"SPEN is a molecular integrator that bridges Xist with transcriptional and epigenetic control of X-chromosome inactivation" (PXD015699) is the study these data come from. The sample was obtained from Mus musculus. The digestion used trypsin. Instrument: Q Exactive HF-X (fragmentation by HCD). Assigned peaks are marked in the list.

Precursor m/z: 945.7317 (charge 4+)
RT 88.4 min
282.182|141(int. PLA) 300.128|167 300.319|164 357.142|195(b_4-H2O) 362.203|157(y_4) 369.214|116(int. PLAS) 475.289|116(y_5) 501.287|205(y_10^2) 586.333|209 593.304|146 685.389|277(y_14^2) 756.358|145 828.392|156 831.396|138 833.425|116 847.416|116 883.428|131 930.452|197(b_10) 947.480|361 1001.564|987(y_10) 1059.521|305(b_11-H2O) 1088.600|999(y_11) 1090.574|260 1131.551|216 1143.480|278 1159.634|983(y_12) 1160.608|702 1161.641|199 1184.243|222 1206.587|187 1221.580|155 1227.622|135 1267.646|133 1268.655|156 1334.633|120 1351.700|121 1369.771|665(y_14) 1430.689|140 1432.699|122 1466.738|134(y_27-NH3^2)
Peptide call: ADTSSQGALVFLSKDYEIENQNPLASPTNTLLGSAK
Posterior probability: 0.60